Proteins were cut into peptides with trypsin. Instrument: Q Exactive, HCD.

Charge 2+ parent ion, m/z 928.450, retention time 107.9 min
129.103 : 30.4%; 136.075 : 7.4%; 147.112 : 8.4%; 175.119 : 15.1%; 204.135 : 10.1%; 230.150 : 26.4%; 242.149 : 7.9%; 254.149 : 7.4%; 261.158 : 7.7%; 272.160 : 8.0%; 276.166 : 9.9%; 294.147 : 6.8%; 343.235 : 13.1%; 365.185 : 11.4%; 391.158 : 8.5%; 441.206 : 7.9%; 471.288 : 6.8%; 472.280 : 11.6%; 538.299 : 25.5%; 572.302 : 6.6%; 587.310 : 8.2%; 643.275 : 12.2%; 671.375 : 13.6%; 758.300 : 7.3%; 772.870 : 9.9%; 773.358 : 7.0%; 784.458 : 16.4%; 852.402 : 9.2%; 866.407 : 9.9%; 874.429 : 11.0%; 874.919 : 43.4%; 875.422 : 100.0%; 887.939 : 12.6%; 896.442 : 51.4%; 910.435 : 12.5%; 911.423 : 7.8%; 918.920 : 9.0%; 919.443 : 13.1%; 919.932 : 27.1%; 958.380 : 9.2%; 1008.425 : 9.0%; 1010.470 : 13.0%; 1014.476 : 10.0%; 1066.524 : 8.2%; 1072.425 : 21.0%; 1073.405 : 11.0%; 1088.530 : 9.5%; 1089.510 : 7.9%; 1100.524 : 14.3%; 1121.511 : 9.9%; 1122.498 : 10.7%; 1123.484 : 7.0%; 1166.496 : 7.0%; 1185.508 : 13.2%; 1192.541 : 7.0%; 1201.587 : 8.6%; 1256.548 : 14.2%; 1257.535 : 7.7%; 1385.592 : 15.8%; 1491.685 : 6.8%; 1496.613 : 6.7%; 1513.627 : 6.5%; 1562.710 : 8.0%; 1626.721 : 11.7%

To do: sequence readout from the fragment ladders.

Taking the precursor at m/z 928.450 with its charge of 2+, we get a neutral mass of 1854.885 Da.

y series from the C-terminal end, starting value H2O + H+ (19.018):
y1 147.112: +128.094 = K
y2 294.147: +147.035 = M(+15.99)
y3 365.185: +71.038 = A
y5 643.275: +278.090 = perhaps D + Y, or F + M, or M + M(+15.99) (order unknown)
y6 758.300: +115.025 = D
y8 958.380: +200.080 = perhaps A + E (order unknown)
y9 1072.425: +114.045 = N
y10 1185.508: +113.083 = L/I
y11 1256.548: +71.040 = A
y12 1385.592: +129.044 = E
y14 1626.721: +241.129 = perhaps L/I + Q (order unknown)
Delta (MH+ - last y): 229.17 = a gap of unknown composition

b ions: N-terminus first, starting mass one proton (1.007):
b2 230.150: +229.143 = perhaps K + T (order unknown)
b3 343.235: +113.085 = L/I
b4 471.288: +128.053 = Q
b6 671.375: +200.087 = perhaps A + E (order unknown)
b7 784.458: +113.083 = L/I
b? 1491.685: +707.227 = a gap of unknown composition
b? 1562.710: +71.025 = A
Gap between the last b ion and the whole peptide (MH+, less water): 275.17 = perhaps F + K (order unknown)

The steps fix <gap 229.143>LQEALN<gap 200.080>D<gap 278.090>AM[Oxidation]K, where a mass stands for residues that they leave open. L stands for leucine or isoleucine, which have the same mass.

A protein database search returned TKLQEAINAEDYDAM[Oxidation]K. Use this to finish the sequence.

TK accounts for the 229.143 gap (calc. 229.143).
AE accounts for the 200.080 gap (calc. 200.080).
YD accounts for the 278.090 gap (calc. 278.090).
Calculated mass 1854.867 Da; observed 1854.885 Da.

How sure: probable, 90%
Peak identities:
mz,ion
129.103,y1-H2O
136.075,imm(Y)
147.112,y1
230.150,b2
294.147,y2
343.235,b3
365.185,y3
471.288,b4
643.275,y5
671.375,b6
758.300,y6
772.870,b14-H2O 2+
773.358,b14-NH3 2+
784.458,b7
896.442,p-CH4SO 2+
919.443,p-H2O 2+
919.932,p-NH3 2+
958.380,y8
1008.425,y9-CH4SO
1072.425,y9
1121.511,y10-CH4SO
1185.508,y10
1192.541,y11-CH4SO
1256.548,y11
1385.592,y12
1491.685,b13
1496.613,y13-NH3
1513.627,y13
1562.710,b14
1626.721,y14